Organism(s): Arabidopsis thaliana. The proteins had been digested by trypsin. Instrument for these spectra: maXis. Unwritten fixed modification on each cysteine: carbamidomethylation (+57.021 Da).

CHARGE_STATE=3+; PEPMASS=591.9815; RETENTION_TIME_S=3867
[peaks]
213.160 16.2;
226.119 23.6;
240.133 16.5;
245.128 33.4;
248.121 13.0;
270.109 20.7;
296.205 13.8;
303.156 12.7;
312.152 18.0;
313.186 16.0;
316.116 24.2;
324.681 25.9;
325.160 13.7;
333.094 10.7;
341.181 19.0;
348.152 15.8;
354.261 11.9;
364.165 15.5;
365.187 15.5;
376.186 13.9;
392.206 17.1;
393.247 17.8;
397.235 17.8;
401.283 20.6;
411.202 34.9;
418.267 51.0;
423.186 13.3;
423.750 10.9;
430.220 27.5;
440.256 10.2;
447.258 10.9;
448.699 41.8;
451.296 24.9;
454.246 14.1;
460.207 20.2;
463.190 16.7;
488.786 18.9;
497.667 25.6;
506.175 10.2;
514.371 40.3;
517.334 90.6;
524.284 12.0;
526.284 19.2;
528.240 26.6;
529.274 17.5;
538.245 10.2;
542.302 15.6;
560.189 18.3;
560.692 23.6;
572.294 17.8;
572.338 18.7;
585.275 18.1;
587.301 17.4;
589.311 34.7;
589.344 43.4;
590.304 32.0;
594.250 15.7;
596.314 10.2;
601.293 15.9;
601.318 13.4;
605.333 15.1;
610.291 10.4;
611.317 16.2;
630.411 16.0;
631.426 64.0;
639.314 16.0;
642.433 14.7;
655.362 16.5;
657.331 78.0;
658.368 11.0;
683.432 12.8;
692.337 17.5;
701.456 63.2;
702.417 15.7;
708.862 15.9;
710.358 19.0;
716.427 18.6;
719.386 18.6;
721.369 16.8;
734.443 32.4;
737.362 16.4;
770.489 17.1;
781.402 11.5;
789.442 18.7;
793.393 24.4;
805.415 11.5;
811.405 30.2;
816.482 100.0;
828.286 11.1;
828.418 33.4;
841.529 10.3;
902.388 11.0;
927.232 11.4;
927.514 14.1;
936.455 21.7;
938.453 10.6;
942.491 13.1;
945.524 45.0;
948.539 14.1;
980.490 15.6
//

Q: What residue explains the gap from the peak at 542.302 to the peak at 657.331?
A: Gap: 115.029 | Match: aspartate (D) | Residue mass: 115.027

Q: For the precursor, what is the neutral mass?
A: Neutral mass: 1772.923 Da; formula: (m/z − 1.00728) × 3.

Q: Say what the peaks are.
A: y4 at 418.27; y5 at 517.33; y6 at 630.41; y7 at 701.46; y8 at 816.48; y9 at 945.52; b5 at 542.30; b6 at 657.33; y9-H2O at 927.51; b4-H2O at 411.20; b5-H2O at 524.28; b6-H2O at 639.31; b7-H2O at 710.36; b8-H2O at 811.41; internal-EDA at 316.12

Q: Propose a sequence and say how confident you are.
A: {"PIMSLDATEDAIVGTLK": "99%"}